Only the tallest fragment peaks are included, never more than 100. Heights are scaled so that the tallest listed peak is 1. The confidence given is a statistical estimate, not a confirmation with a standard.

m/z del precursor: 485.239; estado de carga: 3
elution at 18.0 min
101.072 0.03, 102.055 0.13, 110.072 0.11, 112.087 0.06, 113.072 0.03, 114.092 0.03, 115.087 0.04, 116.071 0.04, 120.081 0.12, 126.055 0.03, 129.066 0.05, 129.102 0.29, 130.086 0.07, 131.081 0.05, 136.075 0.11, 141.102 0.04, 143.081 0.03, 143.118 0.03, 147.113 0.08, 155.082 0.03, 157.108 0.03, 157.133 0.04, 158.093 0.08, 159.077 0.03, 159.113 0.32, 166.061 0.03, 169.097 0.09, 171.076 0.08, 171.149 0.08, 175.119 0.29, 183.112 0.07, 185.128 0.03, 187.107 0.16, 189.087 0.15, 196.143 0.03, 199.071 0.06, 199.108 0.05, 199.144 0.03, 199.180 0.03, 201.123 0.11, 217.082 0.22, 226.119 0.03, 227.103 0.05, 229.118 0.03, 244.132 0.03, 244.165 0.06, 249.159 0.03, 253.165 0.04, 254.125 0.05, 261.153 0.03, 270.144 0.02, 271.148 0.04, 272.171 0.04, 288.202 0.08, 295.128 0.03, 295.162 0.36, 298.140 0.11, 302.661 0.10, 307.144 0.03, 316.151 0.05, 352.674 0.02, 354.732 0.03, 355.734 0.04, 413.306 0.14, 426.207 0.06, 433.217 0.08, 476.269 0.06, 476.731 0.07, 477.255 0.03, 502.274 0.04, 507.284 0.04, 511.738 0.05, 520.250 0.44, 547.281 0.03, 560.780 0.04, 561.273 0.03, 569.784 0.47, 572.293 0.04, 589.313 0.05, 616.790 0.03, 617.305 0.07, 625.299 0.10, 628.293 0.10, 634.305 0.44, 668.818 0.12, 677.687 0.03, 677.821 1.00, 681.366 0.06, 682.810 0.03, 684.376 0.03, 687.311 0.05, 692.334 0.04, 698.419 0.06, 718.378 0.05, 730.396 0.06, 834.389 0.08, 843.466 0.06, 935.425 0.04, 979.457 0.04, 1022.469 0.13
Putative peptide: VSEVSTFDRGNSR
Confidence: confident, 99%
Elemental formula: C59H96N20O23
Theoretical neutral mass: 1452.6957 Da
Matched intensity: 64%
Order not fixed by the main ion series: G10-S12
Peak annotations: 102.055 [E immonium]; 112.087 [R-NH3 immonium]; 120.081 [F immonium]; 157.108 [y1-H2O+]; 158.093 [y1-NH3+]; 159.113 [a2+]; 169.097 [b2-H2O+]; 171.076 [int(ST-H2O)]; 175.119 [y1+]; 187.107 [b2+]; 189.087 [int(ST)]; 199.071 [int(SE-H2O)]; 201.123 [int(EV-CO)]; 217.082 [int(SE)]; 229.118 [int(EV)]; 295.162 [y5++]; 298.140 [b3-H2O+]; 316.151 [b3+]; 352.674 [y6++]; 426.207 [y7++]; 433.217 [y4+]; 476.731 [y8++]; 511.738 [y9-NH3++]; 520.250 [y9++]; 560.780 [y10-H2O++]; 561.273 [y10-NH3++]; 569.784 [y10++]; 572.293 [y5-NH3+]; 589.313 [y5+]; 625.299 [y11-H2O++]; 634.305 [y11++]; 668.818 [y12-H2O++]; 677.821 [y12++]; 687.311 [y6-NH3+]; 834.389 [y7-NH3+]; 935.425 [y8-NH3+]; 1022.469 [y9-NH3+]

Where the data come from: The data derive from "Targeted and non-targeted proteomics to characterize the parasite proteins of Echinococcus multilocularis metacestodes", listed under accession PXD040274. This sample is of Echinococcus multilocularis origin. Sample conditions: material: metacestode vesicle tissue; method: nanoLC C18, Q Exactive, data-dependent label-free. Enzyme used for proteolysis: trypsin. Ions fragmented via HCD.